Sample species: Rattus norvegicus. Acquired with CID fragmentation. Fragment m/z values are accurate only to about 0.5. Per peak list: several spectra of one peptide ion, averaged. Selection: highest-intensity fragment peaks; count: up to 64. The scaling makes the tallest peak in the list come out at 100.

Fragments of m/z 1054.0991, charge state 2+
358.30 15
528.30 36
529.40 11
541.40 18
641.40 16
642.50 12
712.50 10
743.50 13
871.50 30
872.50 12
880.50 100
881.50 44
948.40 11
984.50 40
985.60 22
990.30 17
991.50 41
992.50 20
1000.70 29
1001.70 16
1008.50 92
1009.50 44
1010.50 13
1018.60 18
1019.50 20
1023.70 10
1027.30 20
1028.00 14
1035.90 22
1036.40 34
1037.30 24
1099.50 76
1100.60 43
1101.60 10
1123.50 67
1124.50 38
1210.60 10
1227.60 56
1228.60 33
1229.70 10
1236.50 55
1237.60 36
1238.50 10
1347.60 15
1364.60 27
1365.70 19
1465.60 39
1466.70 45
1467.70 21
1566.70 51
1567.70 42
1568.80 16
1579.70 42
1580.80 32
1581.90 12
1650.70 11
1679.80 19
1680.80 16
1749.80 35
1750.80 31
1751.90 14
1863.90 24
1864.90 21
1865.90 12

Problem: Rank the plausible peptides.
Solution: KWLITTQLDQPAAIAVNPK - confident

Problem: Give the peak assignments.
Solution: 358.30 y3, 528.30 y5, 529.40 y5 M+1, 541.40 b4, 641.40 y6, 712.50 y7, 743.50 b6, 871.50 b7, 872.50 b7 M+1, 880.50 y9, 881.50 y9 M+1, 984.50 b8, 985.60 b8 M+1, 990.30 y18 2+, 1008.50 y10, 1009.50 y10 M+1, 1099.50 b9, 1100.60 b9 M+1, 1123.50 y11, 1124.50 y11 M+1, 1210.60 b10-NH3, 1227.60 b10, 1228.60 b10 M+1, 1236.50 y12, 1237.60 y12 M+1, 1347.60 y13-NH3, 1364.60 y13, 1365.70 y13 M+1, 1465.60 y14, 1466.70 b13, 1467.70 b13 M+1, 1566.70 y15, 1567.70 y15 M+1, 1579.70 b14, 1580.80 b14 M+1, 1650.70 b15, 1679.80 y16, 1680.80 y16 M+1, 1749.80 b16, 1750.80 b16 M+1, 1863.90 b17, 1864.90 b17 M+1

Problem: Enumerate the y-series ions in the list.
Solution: y3, y5, y6, y7, y9, y10, y11, y12, y13, y14, y15, y16 and y18.

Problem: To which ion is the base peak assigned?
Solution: The m/z 880.50 peak is y9, meaning the last 9 residues (PAAIAVNPK), charge 1+.

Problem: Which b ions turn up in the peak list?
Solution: b4, b6, b7, b8, b9, b10, b13, b14, b15, b16 and b17.

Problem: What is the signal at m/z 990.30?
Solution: m/z 990.30 is y18 2+: the last 18 residues (WLITTQLDQPAAIAVNPK), charge 2+.